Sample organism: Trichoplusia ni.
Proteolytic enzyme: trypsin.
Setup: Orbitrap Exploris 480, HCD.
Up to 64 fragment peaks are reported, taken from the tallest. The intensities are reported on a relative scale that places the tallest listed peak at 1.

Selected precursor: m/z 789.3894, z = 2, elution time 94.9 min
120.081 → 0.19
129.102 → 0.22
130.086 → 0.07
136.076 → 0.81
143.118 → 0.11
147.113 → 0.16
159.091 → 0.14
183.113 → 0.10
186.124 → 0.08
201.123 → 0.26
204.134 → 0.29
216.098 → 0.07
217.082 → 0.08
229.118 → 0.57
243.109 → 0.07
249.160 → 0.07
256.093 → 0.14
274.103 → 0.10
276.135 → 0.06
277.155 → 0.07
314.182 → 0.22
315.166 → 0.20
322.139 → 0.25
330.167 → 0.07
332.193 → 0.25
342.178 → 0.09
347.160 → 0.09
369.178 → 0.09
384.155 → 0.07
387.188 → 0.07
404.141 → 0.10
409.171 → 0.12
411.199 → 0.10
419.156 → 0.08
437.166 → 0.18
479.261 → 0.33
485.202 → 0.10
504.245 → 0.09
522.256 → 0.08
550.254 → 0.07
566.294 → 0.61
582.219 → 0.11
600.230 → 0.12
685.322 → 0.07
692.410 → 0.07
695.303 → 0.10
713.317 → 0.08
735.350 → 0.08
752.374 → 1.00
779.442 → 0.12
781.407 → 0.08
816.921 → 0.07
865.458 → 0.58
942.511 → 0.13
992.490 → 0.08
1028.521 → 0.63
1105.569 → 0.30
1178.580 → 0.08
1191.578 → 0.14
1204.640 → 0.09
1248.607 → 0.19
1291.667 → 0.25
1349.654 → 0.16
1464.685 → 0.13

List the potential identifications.
IDTGYYIWSFQGK
Probability correct: 90%

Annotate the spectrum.
F immonium = 120.081, y(1)-H2O = 129.102, y(1)-NH3 = 130.086, Y immonium = 136.076, y(1) = 147.113, W immonium = 159.091, y(2)-H2O = 186.124, a(2) = 201.123, y(2) = 204.134, int(DT) = 217.082, b(2) = 229.118, int(YI-CO) = 249.160, int(DTG-H2O) = 256.093, int(DTG) = 274.103, int(FQ) = 276.135, int(YI) = 277.155, y(3)-H2O = 314.182, y(3)-NH3 = 315.166, int(TGY) = 322.139, b(3) = 330.167, y(3) = 332.193, b(4)-H2O = 369.178, int(GYY) = 384.155, b(4) = 387.188, int(DTGY) = 437.166, y(4) = 479.261, int(TGYY) = 485.202, a(5) = 522.256, b(5) = 550.254, y(5) = 566.294, a(6) = 685.322, b(6)-H2O = 695.303, b(6) = 713.317, y(6)-NH3 = 735.350, y(6) = 752.374, y(7) = 865.458, y(8) = 1028.521, y(9) = 1191.578, y(10) = 1248.607, y(11) = 1349.654, y(12) = 1464.685

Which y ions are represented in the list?
y1, y2, y3, y4, y5, y6, y7, y8, y9, y10, y11 and y12.

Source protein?
Eukaryotic translation initiation factor 3 subunit B (LOC113494682, A0A7E5VL21), residues 562 to 574.